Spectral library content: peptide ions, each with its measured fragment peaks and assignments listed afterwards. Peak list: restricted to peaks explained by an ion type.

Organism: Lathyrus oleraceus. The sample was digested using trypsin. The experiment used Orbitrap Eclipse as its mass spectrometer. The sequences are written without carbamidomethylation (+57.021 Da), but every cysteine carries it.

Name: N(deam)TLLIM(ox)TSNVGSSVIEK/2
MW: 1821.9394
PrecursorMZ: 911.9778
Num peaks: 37
129.102 9 y1-H2O+
130.086 4 y1-NH3+
147.113 8 y1+
189.089 4 a2+
199.180 11 int LL-CO
217.082 15 b2+
227.176 12 int LL
258.146 11 y2-H2O+
261.126 5 int IM(ox)
276.156 11 y2+
312.156 69 b3-H2O+
330.167 54 b3+
374.214 6 int LIM(ox)
389.242 13 y3+
415.256 19 a4+
425.240 18 b4-H2O+
443.251 63 b4+
488.311 8 y4+
528.340 8 a5+
538.323 8 b5-H2O+
556.336 19 b5+
575.339 10 y5+
639.369 8 b6-CH4SO+
690.857 6 y13++
703.366 7 b6+
719.394 55 y7+
786.414 7 b7-H2O+
818.465 20 y8+
932.507 23 y9+
1019.537 45 y10+
1104.561 11 b10+
1120.586 80 y11+
1203.624 46 y12-CH4SO+
1249.616 10 y12-H2O+
1267.621 100 y12+
1316.709 32 y13-CH4SO+
1380.705 59 y13+
Match probability: 99%

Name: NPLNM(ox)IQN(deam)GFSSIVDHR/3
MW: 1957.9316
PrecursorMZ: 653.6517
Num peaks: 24
120.080 60 immonium F
175.119 37 y1+
212.103 8 b2+
228.134 20 int LN
262.085 12 int NM(ox)
307.177 7 b3-H2O+
308.161 11 b3-NH3+
312.178 100 y2+
325.188 17 b3+
407.215 10 y7++
427.206 23 y3+
439.229 11 b4+
526.274 47 y4+
566.773 9 y10++
569.242 11 b5-NH3+
586.266 22 b5+
622.293 18 y11-NH3++
639.360 21 y5+
699.350 18 b6+
726.392 42 y6+
813.423 52 y7+
960.490 10 y8+
1017.516 16 y9+
1132.541 36 y10+
Match probability: 99%

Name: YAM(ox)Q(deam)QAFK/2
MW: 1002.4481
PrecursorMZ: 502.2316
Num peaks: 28
84.044 4 immonium Q-NH3
84.081 9 immonium K-NH3
120.081 8 immonium F
129.102 12 y1-H2O+
130.086 9 y1-NH3+
136.076 100 immonium Y
147.113 13 y1+
207.113 39 a2+
235.108 11 b2+
277.086 2 int M(ox)Q(deam)
294.181 10 y2+
318.145 3 b3-CH4SO+
353.183 6 y6-CH4SO++
365.218 9 y3+
382.143 3 b3+
385.185 3 y6++
388.702 7 y7-CH4SO++
405.144 3 int M(ox)Q(deam)Q
412.184 3 y7-NH3++
420.702 4 y7++
470.233 5 parent-CH4SO++
476.182 5 int AM(ox)Q(deam)Q
476.251 3 y4-NH3+
493.275 7 y4+
622.319 15 y5+
769.355 28 y6+
776.394 23 y7-CH4SO+
840.393 25 y7+
Match probability: 98%

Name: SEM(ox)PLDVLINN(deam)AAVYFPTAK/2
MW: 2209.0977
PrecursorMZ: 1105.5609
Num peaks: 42
129.102 5 y1-H2O+
183.148 8 int PL-CO
189.088 5 a2+
211.144 4 int PL
217.082 9 b2+
218.150 8 y2+
245.095 7 int M(ox)P
277.085 5 int EM(ox)
300.119 6 b3-CH4SO+
326.171 36 int PLD
328.189 5 int LDV
346.105 9 b3-H2O+
358.178 9 int M(ox)PL
364.119 37 b3+
398.242 12 y4-H2O+
416.251 100 y4+
425.241 28 int PLDV
473.206 13 int M(ox)PLD
538.325 22 int PLDVL
563.321 44 y5+
574.258 8 b5+
651.408 7 int PLDVLI
671.276 15 b6-H2O+
689.289 12 b6+
724.355 12 b7-CH4SO+
726.386 42 y6+
788.350 22 b7+
825.455 13 y7+
837.437 6 b8-CH4SO+
838.437 6 b8-CH4SO+ iso1
896.489 23 y8+
901.431 11 b8+
967.528 29 y9+
1082.553 33 y10+
1179.581 10 y11-NH3+
1196.594 56 y11+
1197.597 60 y11+ iso1
1309.677 27 y12+
1310.685 39 y12+ iso1
1422.764 26 y13+
1521.835 9 y14+
1636.852 6 y15+
Match probability: 98%

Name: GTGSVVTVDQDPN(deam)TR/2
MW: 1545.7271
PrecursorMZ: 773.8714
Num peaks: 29
131.081 2 a2+
159.076 3 b2+
173.128 2 int VT-CO
175.119 5 y1+
198.087 5 b3-H2O+
201.123 2 int VT
276.166 100 y2+
285.119 10 b4-H2O+
303.130 6 b4+
374.203 6 a5+
384.188 18 b5-H2O+
391.194 4 y3+
402.198 7 b5+
470.236 2 y4-H2O+
471.223 3 y4-NH3+
473.272 4 a6+
483.256 9 b6-H2O+
488.247 69 y4+
501.267 2 b6+
584.304 5 b7-H2O+
602.314 2 b7+
683.373 3 b8-H2O+
714.310 2 y6-NH3+
731.333 8 y6+
846.359 17 y7+
847.361 19 y7+ iso1
945.427 10 y8+
1046.474 28 y9+
1145.543 16 y10+
Match probability: 99%